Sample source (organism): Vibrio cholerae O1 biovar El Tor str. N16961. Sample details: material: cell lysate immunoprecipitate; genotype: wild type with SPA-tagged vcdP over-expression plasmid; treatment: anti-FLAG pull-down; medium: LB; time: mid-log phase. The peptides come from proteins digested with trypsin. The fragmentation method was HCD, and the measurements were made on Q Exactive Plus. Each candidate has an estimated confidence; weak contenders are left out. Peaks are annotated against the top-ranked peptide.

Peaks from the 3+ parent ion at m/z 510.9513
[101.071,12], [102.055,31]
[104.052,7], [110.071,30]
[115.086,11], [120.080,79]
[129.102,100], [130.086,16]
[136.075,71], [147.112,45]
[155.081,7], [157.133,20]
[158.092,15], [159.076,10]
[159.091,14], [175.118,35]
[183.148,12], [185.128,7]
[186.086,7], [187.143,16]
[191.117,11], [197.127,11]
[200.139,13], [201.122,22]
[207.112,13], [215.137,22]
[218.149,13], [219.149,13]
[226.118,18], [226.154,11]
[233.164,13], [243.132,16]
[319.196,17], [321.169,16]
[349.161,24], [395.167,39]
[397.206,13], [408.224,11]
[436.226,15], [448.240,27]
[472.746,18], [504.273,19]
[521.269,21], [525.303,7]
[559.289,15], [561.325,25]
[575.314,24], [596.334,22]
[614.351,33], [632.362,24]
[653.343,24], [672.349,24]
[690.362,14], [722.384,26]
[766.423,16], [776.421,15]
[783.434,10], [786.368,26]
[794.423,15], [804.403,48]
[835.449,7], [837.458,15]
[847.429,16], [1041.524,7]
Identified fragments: {"147.112": "y1+ +K", "218.149": "y2+ +A", "319.196": "y3+ +T", "448.240": "y4+ +E", "561.325": "y5+ +L", "690.362": "y6+ +E", "804.403": "y7+ +N", "200.139": "b2+ +AK", "614.351": "b6+", "129.102": "y1-H2O+", "130.086": "y1-NH3+", "201.122": "y2-NH3+", "672.349": "y6-H2O+", "525.303": "b5-H2O+", "596.334": "b6-H2O+", "102.055": "immonium E"}
Leading candidate: AKIETAINELETAK (prob. 0.99)
Modified residues: none
Formula: C66H115N17O24
Precursor mass error: +1.3 ppm
Explained intensity: 34%
Bond coverage: 9 of 13
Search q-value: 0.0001
Protein match: Chaperone protein DnaK (dnaK, O34241)
Residues: 562-575
Species: Vibrio cholerae
Residues whose order the peaks leave open: A1-K2, I3-A6